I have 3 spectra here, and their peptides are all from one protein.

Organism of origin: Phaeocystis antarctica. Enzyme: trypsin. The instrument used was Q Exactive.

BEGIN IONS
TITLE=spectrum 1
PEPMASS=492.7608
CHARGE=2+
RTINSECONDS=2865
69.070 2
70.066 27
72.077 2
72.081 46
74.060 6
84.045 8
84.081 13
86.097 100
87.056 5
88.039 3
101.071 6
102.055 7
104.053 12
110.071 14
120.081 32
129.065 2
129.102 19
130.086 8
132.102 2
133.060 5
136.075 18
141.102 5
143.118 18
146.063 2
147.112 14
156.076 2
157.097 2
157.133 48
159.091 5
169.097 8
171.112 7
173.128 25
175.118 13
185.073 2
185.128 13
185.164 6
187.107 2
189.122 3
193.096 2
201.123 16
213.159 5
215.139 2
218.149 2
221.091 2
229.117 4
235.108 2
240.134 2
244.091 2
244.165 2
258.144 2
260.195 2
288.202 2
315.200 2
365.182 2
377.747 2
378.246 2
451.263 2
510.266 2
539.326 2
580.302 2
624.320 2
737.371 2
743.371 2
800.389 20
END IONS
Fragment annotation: 84.045 [imm. E-H2O], 86.097 [imm. L/I], 102.055 [imm. E], 136.075 [imm. Y], 157.133 [a2], 175.118 [y1], 185.128 [b2], 288.202 [y2], 451.263 [y3], 580.302 [y4], 743.371 [y5], 800.389 [y6]
Best candidate: AIGYEYIR, 99%

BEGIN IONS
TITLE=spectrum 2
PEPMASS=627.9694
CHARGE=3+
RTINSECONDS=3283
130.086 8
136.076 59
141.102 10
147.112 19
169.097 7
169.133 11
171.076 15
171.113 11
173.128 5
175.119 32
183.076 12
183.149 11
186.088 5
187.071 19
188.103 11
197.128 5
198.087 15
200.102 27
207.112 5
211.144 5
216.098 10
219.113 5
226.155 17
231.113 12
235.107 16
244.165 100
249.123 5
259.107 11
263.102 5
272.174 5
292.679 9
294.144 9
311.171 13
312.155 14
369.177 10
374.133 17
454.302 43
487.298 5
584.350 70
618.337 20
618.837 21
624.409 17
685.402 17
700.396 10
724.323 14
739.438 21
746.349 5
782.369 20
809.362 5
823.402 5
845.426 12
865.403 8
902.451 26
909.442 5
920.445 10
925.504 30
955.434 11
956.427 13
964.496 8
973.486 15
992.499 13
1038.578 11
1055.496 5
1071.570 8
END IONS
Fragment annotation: 136.076 [imm. Y], 175.119 [y1], 183.076 [b2-NH3], 200.102 [b2], 292.679 [y5++], 487.298 [y4], 584.350 [y5], 685.402 [y6], 746.349 [b8], 845.426 [y7], 902.451 [y8], 973.486 [y9]
Best candidate: AQEGVGGFYAGC(cam)TPAIQR, 99%

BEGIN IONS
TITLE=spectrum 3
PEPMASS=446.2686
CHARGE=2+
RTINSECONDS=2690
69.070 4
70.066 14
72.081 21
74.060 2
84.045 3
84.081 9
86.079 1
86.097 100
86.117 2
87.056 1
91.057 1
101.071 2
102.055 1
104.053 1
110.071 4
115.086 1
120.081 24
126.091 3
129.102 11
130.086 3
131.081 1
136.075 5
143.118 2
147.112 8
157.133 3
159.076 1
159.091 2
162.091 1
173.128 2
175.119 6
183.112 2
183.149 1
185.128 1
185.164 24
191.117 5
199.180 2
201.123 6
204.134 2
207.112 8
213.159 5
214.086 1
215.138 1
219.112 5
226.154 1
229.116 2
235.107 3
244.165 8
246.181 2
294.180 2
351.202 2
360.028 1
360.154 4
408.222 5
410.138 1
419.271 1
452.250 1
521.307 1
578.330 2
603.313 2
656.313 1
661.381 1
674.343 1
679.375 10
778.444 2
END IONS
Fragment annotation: 72.081 [imm. V], 74.060 [imm. T], 84.081 [imm. K-NH3], 86.097 [imm. L/I], 120.081 [imm. F], 129.102 [y1-H2O], 130.086 [y1-NH3], 131.081 [int(TG-CO)], 147.112 [y1], 159.076 [int(TG)], 173.128 [int(VT-CO)], 183.112 [int(VT-H2O)], 185.164 [a2], 201.123 [int(VT)], 213.159 [b2], 294.180 [y2], 351.202 [y3], 408.222 [y4], 521.307 [y5], 578.330 [y6], 679.375 [y7], 778.444 [y8]
Best candidate: IVTGIGGFK, 99%

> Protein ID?
Mitochondrial carrier protein (PANT1444_LOCUS5938, A0A7S0EB55).

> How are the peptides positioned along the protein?
AIGYEYIR (95-102), AQEGVGGFYAGCTPAIQR (173-190), IVTGIGGFK (304-312).

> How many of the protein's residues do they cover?
Covered: 35 of 312 residues = 11%.